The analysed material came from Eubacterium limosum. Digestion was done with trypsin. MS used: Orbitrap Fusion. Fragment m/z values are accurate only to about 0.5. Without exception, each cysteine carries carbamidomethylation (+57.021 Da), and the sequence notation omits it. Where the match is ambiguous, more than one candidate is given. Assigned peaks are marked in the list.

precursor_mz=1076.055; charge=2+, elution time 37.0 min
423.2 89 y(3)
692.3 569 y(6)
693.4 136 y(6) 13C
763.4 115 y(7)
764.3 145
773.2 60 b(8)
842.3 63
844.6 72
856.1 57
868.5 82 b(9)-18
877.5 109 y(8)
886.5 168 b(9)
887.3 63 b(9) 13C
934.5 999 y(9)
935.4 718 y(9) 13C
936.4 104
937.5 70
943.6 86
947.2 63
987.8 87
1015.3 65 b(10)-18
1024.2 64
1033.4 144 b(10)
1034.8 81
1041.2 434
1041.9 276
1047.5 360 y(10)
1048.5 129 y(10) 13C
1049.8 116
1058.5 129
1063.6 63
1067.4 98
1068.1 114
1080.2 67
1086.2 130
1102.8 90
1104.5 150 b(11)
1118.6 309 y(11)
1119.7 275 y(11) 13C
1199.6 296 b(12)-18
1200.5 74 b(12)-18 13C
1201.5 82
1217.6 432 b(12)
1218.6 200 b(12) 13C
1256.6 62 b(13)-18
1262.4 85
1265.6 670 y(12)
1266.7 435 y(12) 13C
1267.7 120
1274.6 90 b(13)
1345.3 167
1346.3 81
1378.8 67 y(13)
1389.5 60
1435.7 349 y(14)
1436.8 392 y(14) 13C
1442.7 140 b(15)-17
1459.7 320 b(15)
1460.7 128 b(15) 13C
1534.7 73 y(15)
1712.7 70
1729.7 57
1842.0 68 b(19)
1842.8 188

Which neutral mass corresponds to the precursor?
Take the m/z, subtract 1.00728, multiply what remains by 2, and you get 2150.095 Da.

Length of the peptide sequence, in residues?
Peptide length = 21 residues.

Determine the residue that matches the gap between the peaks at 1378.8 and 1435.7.
Between the peaks lies a gap of 56.9, matching glycine (G), for which the residue mass is 57.0.

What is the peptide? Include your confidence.
ALDDDSVGIFAIGNAPTALYK
Confidence: firm, 99%
Next best: -